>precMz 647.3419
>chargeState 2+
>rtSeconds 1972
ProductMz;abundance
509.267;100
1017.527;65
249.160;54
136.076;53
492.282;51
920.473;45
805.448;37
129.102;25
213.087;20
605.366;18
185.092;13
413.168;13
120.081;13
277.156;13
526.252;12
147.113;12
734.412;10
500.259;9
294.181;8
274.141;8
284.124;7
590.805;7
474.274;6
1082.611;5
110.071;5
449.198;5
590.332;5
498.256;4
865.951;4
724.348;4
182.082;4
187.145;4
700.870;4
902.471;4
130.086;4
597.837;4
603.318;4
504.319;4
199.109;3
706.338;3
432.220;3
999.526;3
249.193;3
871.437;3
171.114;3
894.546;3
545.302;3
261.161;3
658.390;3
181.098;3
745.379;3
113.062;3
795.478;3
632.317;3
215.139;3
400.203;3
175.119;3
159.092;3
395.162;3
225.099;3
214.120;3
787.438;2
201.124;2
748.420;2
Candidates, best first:
- LYPDAELPTFK, 0.99
Mods: none; Chemical formula: C62H92N12O18; Monoisotopic mass: 1292.6653 Da; Precursor mass error: +3.1 ppm; Bonds covered: 9 of 10; Source protein: Heme NO binding domain protein (Celly_1240, F0RGN9); Taxon: Cellulophaga lytica; Residues the ladder does not order: P8-T9
Explained peaks:
- y1, 147.113
- y2, 294.181
- y4, 492.282
- y5, 605.366
- y6, 734.412
- y7, 805.448
- y8, 920.473
- y9, 1017.527
- y9++, 509.267
- y10++, 590.805
- b2, 277.156
- y1-H2O, 129.102
- y1-NH3, 130.086
- y4-H2O, 474.274
- y7-H2O, 787.438
- y8-H2O, 902.471
- y9-H2O++, 500.259
- a2, 249.160
- PT-CO internal, 171.114
- PT-H2O internal, 181.098
- PD-CO internal, 185.092
- PT internal, 199.109
- PD internal, 213.087
- PDA internal, 284.124
- PDAE internal, 413.168
- PDAEL internal, 526.252
- immonium F, 120.081
- immonium Y, 136.076

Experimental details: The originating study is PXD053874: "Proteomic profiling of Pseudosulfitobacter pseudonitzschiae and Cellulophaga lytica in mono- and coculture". The study's record names Cellulophaga lytica and Pseudosulfitobacter pseudonitzschiae. The peptides come from proteins digested with trypsin. Acquired on Orbitrap Exploris 480 with HCD.